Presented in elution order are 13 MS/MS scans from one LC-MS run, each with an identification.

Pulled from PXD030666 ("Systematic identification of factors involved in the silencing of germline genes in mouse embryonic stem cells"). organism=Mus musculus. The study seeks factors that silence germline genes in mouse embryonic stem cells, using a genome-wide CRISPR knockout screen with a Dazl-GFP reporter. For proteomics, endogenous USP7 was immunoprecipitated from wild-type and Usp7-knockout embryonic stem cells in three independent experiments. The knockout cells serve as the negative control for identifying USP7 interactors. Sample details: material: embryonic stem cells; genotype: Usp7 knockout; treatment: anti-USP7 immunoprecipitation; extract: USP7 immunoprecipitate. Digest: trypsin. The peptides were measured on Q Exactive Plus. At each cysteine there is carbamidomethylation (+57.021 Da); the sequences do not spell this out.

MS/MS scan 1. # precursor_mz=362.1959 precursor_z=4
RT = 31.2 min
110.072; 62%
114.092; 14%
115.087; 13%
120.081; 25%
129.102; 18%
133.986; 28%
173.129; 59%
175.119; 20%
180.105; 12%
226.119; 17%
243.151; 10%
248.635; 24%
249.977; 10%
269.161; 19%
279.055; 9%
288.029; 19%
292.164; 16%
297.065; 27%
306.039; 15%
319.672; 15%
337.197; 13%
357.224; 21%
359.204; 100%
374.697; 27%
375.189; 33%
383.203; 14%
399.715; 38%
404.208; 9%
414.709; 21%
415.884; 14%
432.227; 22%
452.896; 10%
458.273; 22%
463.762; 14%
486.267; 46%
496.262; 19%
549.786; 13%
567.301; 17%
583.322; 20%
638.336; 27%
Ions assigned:
ion	m/z
y(1)	175.119
y(3)	359.204
y(3)(2+)	180.105
y(4)	496.262
y(4)(2+)	248.635
y(5)	567.301
y(6)	638.336
y(6)(2+)	319.672
y(8)(2+)	432.227
y(11)(3+)	415.884
b(3)	357.224
b(4)	486.267
b(5)	583.322
b(5)(2+)	292.164
y(7)-H2O(2+)	374.697
y(7)-NH3(2+)	375.189
a(2)	173.129
a(4)	458.273
internal PQ	226.119
internal REP	383.203
Imm-H	110.072
Peptide call: SIREPPQAAHPSR [high]
PTMs: none
From protein: Breast cancer type 2 susceptibility protein homolog (Brca2, P97929)
Neutral mass: 1444.754 Da
Residues the ladder does not order: S1-I2, P6-Q7, P11-S12

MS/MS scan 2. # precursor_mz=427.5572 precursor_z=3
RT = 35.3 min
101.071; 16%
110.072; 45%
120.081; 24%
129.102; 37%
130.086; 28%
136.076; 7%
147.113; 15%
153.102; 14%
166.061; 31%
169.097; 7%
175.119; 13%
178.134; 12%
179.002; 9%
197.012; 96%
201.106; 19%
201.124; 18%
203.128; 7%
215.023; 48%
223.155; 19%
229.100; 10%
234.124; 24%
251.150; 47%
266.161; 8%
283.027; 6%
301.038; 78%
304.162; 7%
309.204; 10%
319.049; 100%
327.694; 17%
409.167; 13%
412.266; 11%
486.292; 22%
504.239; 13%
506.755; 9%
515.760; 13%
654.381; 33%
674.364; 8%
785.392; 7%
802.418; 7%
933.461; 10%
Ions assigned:
ion	m/z
y(1)	147.113
y(3)	412.266
y(5)	674.364
y(6)	802.418
y(7)	933.461
y(8)(2+)	515.760
b(2)	251.150
y(1)-H2O	129.102
y(1)-NH3	130.086
y(6)-NH3	785.392
y(8)-H2O(2+)	506.755
a(2)	223.155
Imm-Q	101.071
Imm-H	110.072
Imm-F	120.081
Peptide call: LHPMQFDHKK [high]
PTMs: none
From protein: Mediator of RNA polymerase II transcription subunit 7 (Med7, Q9CZB6)
Neutral mass: 1279.650 Da
Residues the ladder does not order: L1-H2, F6-D7, H8-K9

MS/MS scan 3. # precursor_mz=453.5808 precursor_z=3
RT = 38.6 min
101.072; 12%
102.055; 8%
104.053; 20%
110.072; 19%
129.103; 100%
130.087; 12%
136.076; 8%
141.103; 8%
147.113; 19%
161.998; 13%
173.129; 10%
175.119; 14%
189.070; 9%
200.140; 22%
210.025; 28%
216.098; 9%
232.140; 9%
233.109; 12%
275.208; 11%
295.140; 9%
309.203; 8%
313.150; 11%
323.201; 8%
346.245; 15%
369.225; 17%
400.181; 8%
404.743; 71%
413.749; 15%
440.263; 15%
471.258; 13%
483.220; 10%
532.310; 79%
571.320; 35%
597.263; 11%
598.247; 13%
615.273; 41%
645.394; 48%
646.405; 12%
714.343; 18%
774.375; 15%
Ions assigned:
ion	m/z
y(1)	147.113
y(4)	532.310
y(5)	645.394
y(5)(2+)	323.201
b(6)	714.343
y(1)-H2O	129.103
y(1)-NH3	130.087
a(1)	101.072
internal KLDN	471.258
Imm-E	102.055
Peptide call: QKLDNDLKQEK [fairly high]
PTMs: none
From protein: Limbin (Evc2, Q8K1G2)
Neutral mass: 1357.721 Da
Residues the ladder does not order: Q1-D6, K8-E10

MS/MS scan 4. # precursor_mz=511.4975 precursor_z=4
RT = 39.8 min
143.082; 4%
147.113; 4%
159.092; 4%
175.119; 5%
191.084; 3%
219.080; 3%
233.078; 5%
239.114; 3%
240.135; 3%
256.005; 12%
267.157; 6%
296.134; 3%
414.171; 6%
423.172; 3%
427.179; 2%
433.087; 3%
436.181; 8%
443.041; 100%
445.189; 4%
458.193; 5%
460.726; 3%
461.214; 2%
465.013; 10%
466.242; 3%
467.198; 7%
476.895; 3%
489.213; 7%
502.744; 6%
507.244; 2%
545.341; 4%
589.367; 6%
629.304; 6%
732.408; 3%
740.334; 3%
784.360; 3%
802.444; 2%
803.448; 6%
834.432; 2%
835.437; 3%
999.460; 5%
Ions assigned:
ion	m/z
y(1)	175.119
y(3)	466.242
y(4)	629.304
y(11)(3+)	476.895
y(5)-NH3	740.334
b(2)-H2O	240.135
p-NH3(4+)	507.244
Peptide call: EKLEDHKDHGPQYQYR [fairly high]
PTMs: none
From protein: Signal-induced proliferation-associated 1-like protein 3 (Sipa1l3, G3X9J0)
Neutral mass: 2041.961 Da
Residues the ladder does not order: E1-D5, H6-Q12, Q14-Y15

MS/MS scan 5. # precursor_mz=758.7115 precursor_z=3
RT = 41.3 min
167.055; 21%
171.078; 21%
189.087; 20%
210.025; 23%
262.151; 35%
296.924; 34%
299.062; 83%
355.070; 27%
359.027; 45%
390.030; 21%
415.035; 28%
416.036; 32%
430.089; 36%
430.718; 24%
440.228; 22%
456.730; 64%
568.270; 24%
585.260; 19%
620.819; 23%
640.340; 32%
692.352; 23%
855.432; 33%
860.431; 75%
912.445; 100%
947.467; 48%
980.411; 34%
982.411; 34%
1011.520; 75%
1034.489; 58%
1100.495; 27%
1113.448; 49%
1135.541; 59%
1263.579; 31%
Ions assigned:
ion	m/z
y(7)	860.431
y(7)(2+)	430.718
y(8)	947.467
y(9)	1034.489
y(10)	1135.541
y(10)(2+)	568.270
b(4)	440.228
b(6)	640.340
b(8)	855.432
b(9)	912.445
b(9)(2+)	456.730
b(10)	1011.520
b(12)(2+)	620.819
internal TS-H2O	171.078
internal TS	189.087
Peptide call: RGPEVTSQGVQTSSPACKQEK [high]
PTMs: only the fixed ones
From protein: Ataxin-2 (Atxn2, O70305)
Neutral mass: 2273.113 Da
Residues the ladder does not order: R1-E4, V5-T6, S7-Q8, P15-K21

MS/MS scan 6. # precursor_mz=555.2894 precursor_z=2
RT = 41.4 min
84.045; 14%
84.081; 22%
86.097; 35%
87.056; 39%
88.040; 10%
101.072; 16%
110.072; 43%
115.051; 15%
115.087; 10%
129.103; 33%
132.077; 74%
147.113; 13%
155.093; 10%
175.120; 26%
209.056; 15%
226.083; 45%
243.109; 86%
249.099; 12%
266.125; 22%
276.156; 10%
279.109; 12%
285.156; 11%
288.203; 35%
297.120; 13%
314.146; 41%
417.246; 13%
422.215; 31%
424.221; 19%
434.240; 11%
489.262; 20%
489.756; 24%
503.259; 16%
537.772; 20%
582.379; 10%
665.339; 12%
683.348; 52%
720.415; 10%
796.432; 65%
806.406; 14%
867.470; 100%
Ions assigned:
ion	m/z
y(1)	175.120
y(2)	288.203
y(3)	417.246
y(5)	683.348
y(6)	796.432
y(7)	867.470
y(7)(2+)	434.240
b(2)	243.109
b(3)	314.146
y(5)-H2O	665.339
y(8)-H2O(2+)	489.262
y(8)-NH3(2+)	489.756
b(2)-NH3	226.083
b(3)-NH3	297.120
a(1)	87.056
Imm-E-H2O	84.045
Imm-L/I	86.097
Imm-Q	101.072
Imm-H	110.072
Peptide call: NQALEHELR [high]
PTMs: none
From protein: NEDD4-binding protein 3 (N4bp3, Q8C7U1)
Neutral mass: 1108.564 Da
Residues the ladder does not order: N1-Q2, E5-H6

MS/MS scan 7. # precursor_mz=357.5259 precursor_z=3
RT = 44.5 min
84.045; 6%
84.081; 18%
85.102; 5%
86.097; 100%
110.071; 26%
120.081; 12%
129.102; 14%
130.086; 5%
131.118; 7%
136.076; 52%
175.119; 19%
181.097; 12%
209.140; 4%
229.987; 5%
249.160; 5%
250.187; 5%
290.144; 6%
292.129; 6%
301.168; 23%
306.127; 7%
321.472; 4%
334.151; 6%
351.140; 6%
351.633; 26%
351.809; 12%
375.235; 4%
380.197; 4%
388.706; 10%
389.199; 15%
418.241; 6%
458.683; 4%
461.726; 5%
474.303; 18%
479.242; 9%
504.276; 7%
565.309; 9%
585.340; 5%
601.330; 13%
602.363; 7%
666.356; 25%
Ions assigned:
ion	m/z
y(1)	175.119
y(2)	290.144
y(3)	418.241
y(4)	565.309
y(5)	666.356
y(7)(2+)	479.242
y(6)-H2O(2+)	388.706
y(6)-NH3(2+)	389.199
a(2)	249.160
internal YQ	292.129
Imm-Q-NH3	84.045
Imm-K-NH3	84.081
Imm-L/I	86.097
Imm-F	120.081
Imm-Y	136.076
Peptide call: LYQTFKDR [high]
PTMs: none
From protein: Centriole and centriolar satellite protein OFD1 (Ofd1, Q80Z25)
Neutral mass: 1069.556 Da
Residues the ladder does not order: Y2-Q3

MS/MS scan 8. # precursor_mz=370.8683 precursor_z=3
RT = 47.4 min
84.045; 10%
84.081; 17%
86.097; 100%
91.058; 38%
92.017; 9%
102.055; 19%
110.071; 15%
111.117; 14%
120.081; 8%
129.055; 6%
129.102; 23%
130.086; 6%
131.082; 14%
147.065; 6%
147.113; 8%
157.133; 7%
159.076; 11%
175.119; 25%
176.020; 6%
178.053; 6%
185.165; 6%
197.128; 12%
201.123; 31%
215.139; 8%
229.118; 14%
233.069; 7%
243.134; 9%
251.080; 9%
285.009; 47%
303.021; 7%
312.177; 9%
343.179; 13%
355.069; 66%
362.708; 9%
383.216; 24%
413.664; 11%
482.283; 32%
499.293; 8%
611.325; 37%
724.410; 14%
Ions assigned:
ion	m/z
y(1)	175.119
y(2)	312.177
y(3)	383.216
y(4)	482.283
y(5)	611.325
y(6)	724.410
y(6)(2+)	362.708
b(2)	229.118
a(2)	201.123
internal SA-CO	131.082
internal SA	159.076
internal LE-CO	215.139
internal LE	243.134
Imm-E-H2O	84.045
Imm-L/I	86.097
Imm-E	102.055
Imm-H	110.071
Peptide call: VESALEVAHR [high]
PTMs: none
From protein: Zinc finger and BTB domain containing 12 (Zbtb12, Q9Z150)
Neutral mass: 1109.583 Da
Residues the ladder does not order: V1-E2, S3-A4

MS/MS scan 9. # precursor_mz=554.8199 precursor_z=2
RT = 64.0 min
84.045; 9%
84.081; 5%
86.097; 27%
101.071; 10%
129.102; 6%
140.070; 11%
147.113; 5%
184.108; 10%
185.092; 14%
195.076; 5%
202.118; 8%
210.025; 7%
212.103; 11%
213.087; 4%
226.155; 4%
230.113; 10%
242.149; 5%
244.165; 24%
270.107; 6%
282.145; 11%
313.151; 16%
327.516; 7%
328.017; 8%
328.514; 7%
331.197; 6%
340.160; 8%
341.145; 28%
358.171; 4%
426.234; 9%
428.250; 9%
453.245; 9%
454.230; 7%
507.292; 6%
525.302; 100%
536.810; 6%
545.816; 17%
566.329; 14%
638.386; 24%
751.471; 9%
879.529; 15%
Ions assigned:
ion	m/z
y(1)	147.113
y(2)	244.165
y(3)	331.197
y(4)	428.250
y(5)	525.302
y(6)	638.386
y(7)	751.471
y(9)	879.529
b(2)	230.113
b(4)	358.171
y(1)-H2O	129.102
y(2)-H2O	226.155
y(5)-H2O	507.292
b(2)-H2O	212.103
b(2)-NH3	213.087
b(3)-NH3	270.107
b(4)-H2O	340.160
b(4)-NH3	341.145
b(5)-H2O	453.245
b(5)-NH3	454.230
b(6)-H2O	566.329
a(1)	101.071
a(2)	202.118
p-H2O(2+)	545.816
internal PS	185.092
internal GAI	242.149
internal PPS	282.145
Imm-Q-NH3	84.045
Imm-K-NH3	84.081
Imm-L/I	86.097
Peptide call: QTGAILPPSPK [high]
PTMs: none
From protein: Lipoamide acyltransferase component of branched-chain alpha-keto acid dehydrogenase complex, mitochondrial (Dbt, P53395)
Neutral mass: 1107.625 Da
Residues the ladder does not order: Q1-T2, G3-A4

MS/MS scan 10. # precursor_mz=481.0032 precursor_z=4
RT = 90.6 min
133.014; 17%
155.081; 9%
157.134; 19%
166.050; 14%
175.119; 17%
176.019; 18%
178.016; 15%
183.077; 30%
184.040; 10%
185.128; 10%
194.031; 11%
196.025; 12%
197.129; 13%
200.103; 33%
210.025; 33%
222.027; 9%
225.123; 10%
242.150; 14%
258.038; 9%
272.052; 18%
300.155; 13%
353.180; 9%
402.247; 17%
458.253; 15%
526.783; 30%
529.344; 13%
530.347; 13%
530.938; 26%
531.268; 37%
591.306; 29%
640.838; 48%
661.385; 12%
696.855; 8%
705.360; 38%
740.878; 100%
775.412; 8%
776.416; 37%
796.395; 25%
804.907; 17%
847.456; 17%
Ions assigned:
ion	m/z
y(1)	175.119
y(3)	402.247
y(7)(2+)	458.253
y(8)(2+)	526.783
y(9)(2+)	591.306
y(10)(2+)	640.838
y(11)(2+)	705.360
y(12)(2+)	740.878
y(13)(2+)	804.907
b(2)	200.103
y(13)-NH3(2+)	796.395
b(2)-NH3	183.077
internal QL	242.150
internal AEV	300.155
Peptide call: AQLQAEVEHLREDNLR [high]
PTMs: none
From protein: Signal-induced proliferation-associated 1-like protein 1 (Sipa1l1, Q8C0T5)
Neutral mass: 1919.984 Da
Residues the ladder does not order: A1-Q2, L10-D13, N14-L15

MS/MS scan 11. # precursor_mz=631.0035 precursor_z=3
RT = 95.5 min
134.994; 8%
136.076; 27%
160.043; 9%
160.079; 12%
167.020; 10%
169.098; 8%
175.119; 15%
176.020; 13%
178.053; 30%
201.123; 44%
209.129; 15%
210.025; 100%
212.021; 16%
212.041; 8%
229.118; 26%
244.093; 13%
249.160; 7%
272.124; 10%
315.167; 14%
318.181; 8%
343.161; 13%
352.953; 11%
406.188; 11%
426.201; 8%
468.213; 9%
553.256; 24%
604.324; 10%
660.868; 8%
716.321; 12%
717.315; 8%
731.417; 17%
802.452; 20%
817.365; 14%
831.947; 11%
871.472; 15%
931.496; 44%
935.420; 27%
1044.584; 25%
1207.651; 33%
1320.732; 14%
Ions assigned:
ion	m/z
y(1)	175.119
y(7)	731.417
y(8)	802.452
y(9)	931.496
y(10)	1044.584
y(11)	1207.651
y(11)(2+)	604.324
y(12)	1320.732
y(12)(2+)	660.868
y(16)(2+)	831.947
b(2)	229.118
b(6)-H2O	553.256
a(2)	201.123
internal AGD	244.093
internal GDV	272.124
internal SGAV	315.167
internal AGDV	343.161
Imm-Y	136.076
Peptide call: VEAGDVIYIEANSGAVKR [fairly high]
PTMs: none
From protein: RuvB-like 1 (Ruvbl1, P60122)
Neutral mass: 1889.989 Da
Residues the ladder does not order: V1-E2, A3-V6, N12-K17

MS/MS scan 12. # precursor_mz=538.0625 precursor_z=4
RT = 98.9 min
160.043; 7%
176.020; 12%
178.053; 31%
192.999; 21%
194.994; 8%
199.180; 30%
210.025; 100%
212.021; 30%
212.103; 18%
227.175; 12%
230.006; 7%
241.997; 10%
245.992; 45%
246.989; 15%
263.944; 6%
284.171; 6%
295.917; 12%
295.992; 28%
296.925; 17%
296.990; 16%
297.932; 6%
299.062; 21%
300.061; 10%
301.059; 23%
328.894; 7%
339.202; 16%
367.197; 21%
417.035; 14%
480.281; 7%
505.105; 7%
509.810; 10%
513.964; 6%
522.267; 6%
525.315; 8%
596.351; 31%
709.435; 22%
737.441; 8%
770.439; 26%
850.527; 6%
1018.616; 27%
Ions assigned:
ion	m/z
y(7)	737.441
y(8)	850.527
y(10)	1018.616
y(10)(2+)	509.810
y(15)(2+)	770.439
y(15)(3+)	513.964
b(2)	227.175
a(2)	199.180
Peptide call: LIATPNPTSVHPALGAHLIAR [fairly high]
PTMs: none
From protein: RNA-binding protein with multiple splicing 2 (Rbpms2, Q8VC52)
Neutral mass: 2148.221 Da
Residues the ladder does not order: A3-N6, P7-H11, P12-A13, G15-R21

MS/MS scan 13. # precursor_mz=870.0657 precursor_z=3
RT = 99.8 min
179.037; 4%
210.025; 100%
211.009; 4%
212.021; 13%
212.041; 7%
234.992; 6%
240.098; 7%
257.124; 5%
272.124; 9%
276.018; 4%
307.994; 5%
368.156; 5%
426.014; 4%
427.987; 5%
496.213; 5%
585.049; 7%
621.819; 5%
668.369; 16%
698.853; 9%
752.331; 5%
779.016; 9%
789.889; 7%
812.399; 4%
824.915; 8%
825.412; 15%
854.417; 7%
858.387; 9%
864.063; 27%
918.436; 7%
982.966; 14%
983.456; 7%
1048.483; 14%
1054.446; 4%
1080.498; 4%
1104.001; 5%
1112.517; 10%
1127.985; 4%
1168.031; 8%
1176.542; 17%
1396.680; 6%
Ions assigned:
ion	m/z
y(9)	1080.498
y(13)(2+)	789.889
y(14)(2+)	854.417
y(15)(2+)	918.436
y(16)(2+)	982.966
y(17)(2+)	1048.483
y(18)(2+)	1112.517
y(19)(2+)	1176.542
b(2)	257.124
y(18)-NH3(2+)	1104.001
y(19)-NH3(2+)	1168.031
b(2)-NH3	240.098
b(3)-NH3	368.156
b(4)-NH3	496.213
p-H2O(3+)	864.063
Peptide call: QQQQMEQEKQELMASMEEARR [fairly high]
PTMs: none
From protein: Plectin (Plec, Q9QXS1)
Neutral mass: 2607.175 Da
Residues the ladder does not order: K9-L12, M13-R21